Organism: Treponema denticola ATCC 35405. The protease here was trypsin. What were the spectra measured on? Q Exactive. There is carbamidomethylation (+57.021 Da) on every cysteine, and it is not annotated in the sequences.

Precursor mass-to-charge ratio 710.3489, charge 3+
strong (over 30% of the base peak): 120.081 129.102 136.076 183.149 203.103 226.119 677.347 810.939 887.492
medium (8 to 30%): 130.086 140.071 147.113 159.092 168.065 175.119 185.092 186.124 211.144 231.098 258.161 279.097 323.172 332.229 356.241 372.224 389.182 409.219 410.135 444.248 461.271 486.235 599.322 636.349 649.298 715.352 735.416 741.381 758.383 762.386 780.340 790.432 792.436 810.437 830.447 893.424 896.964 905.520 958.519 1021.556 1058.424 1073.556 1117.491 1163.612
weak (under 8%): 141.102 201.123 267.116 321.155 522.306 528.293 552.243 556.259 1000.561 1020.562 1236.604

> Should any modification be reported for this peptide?
Modifications to report: none.

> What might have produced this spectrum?
#1 LPPQYYMYDAPLSEEGKK - 99%

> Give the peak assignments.
y1 147.113 | y3 332.229 | y4 461.271 | y6 677.347 | y7 790.432 | y8 887.492 | y8^2 444.248 | y9 958.519 | y10 1073.556 | y11 1236.604 | b2 211.144 | b5 599.322 | b6 762.386 | b7 893.424 | y1-18 129.102 | y1-17 130.086 | a2 183.149 | int. PPQ 323.172 | int. PQY 389.182 | int. PPQY 486.235 | int. PQYY 552.243 | int. PLSEE 556.259 | int. PPQYY 649.298 | int. PPQYYM 780.340 | immonium Y 136.076

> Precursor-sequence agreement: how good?
Computed m/z 710.3468, giving +2.9 ppm error.